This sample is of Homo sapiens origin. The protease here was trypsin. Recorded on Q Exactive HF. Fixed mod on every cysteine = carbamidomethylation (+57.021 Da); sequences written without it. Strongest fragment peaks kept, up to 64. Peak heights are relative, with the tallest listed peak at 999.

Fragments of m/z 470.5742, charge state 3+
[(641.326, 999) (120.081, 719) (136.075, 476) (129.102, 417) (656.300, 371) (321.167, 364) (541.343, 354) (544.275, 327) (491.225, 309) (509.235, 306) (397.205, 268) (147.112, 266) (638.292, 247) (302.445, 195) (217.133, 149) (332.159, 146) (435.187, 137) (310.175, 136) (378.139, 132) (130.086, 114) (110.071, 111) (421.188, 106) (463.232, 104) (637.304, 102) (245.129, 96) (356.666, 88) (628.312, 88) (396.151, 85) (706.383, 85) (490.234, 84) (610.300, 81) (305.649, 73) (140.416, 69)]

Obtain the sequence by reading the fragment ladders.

The precursor's neutral mass is 1408.701 Da, given m/z 470.5742 and charge 3+.

y series, read from the C-terminus, starting from water plus a proton (19.018):
y1 147.112: +128.094 = K
y2 310.175: +163.063 = Y
y3 397.205: +87.030 = S
y4 544.275: +147.070 = F
y5 641.326: +97.051 = P
Last y ion to MH+: 768.38 = a gap that this step does not resolve

Reading the b ions from the N-terminus, with a proton (1.007) as the start:
b? 396.151: +395.144 = a gap that this step does not resolve
b? 509.235: +113.084 = L/I
b? 656.300: +147.065 = F

Given the precursor mass, the b ion at 656.300 and the y ion at 641.326 break bonds that are 113.09 apart: L/I

That gives [gap 395.144]LFLPFSYK; these steps do not settle the rest. Leu and Ile weigh the same, so both are written L.

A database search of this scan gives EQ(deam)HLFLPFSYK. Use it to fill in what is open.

395.144: EQ(deam)H, 395.144 by calculation
Peptide mass: 1408.703 Da (calculated).

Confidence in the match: fairly high, 95%
Ions assigned:
mz,ion
110.07,H immonium
120.08,F immonium
129.10,y1-H2O
130.09,y1-NH3
136.08,Y immonium
147.11,y1
217.13,PF-CO internal
245.13,PF internal
310.18,y2
321.17,y5^2
332.16,PFS internal
378.14,b3-H2O
396.15,b3
397.21,y3
491.23,b4-H2O
509.24,b4
544.28,y4
638.29,b5-H2O
641.33,y5
656.30,b5